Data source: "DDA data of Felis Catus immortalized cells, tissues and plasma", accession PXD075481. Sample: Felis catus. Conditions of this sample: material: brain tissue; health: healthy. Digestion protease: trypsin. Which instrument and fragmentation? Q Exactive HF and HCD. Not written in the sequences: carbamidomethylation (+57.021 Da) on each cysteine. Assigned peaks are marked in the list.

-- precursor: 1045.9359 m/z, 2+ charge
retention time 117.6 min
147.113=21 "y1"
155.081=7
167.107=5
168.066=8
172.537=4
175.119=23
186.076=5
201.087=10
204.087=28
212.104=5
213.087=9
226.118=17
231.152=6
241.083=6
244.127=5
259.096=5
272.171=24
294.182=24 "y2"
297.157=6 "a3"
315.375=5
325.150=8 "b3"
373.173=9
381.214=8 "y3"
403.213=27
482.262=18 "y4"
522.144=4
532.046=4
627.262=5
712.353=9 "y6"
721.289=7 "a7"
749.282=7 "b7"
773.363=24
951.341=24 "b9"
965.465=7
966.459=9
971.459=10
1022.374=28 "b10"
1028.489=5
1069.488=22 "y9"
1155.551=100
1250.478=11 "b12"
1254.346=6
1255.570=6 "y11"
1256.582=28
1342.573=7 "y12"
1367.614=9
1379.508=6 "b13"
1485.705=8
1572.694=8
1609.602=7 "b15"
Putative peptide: (pyro)-QNVDGDHSDAPMETETSFK (confidence 0.99)
Theoretical neutral mass: 2089.8535 Da
Share of listed intensity explained: 34%
Protein match: Heat shock protein family A (Hsp70) member 4 like (HSPA4L, A0ABI7XGG8)
Residues: 631-649
Precursor neutral mass: 2089.857 Da
Another precursor seems to contribute: ATAEFSTQTPSPTPASDMPR, charge 2, m/z 1046.47; its peaks: y1 = 175.119; b3 = 244.127; y2 = 272.171; b4 = 373.173; y3 = 403.213; y7 = 773.363; y9 = 971.459; y11 = 1155.551; y14 = 1485.705